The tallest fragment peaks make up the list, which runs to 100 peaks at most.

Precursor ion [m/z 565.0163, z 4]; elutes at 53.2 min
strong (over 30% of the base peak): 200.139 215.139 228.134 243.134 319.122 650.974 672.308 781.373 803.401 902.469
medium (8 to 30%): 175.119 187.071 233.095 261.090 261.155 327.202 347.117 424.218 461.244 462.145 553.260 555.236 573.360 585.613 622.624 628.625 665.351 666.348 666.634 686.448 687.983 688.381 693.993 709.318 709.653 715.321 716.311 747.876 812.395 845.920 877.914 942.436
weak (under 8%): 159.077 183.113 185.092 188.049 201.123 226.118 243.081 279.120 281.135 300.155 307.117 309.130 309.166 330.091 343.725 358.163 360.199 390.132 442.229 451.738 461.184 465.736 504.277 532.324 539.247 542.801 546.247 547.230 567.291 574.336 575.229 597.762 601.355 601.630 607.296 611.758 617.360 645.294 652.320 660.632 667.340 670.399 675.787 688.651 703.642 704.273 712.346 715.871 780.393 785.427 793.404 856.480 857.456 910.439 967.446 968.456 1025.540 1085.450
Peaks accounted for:
175.119 y1 +R
665.351 y5
793.404 y6 +Q
465.736 y7^2 +H
747.876 y12^2
812.395 y13^2 +E
877.914 y14^2 +M
585.613 y14^3
942.436 y15^2 +E
628.625 y15^3
672.308 y16^3 +M
715.321 y17^3 +E
243.134 b2 +LE
968.456 b16^2
715.871 y12-CH4SO^2
780.393 y13-CH4SO^2
845.920 y14-CH4SO^2
910.439 y15-CH4SO^2
215.139 a2
390.132 internal EME
Match: LEMEMEAARHEHQVMLM[Oxidation]R [50%]; or LEMEMEAARHEHQVM[Oxidation]LMR [45%]
Taxon: Homo sapiens

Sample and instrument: The material is from Homo sapiens. Conditions of this sample: strain: U2OS; extract: His10-SUMO-2 conjugate purification (denaturing). Proteins were proteolysed with trypsin. Fragmentation | HCD.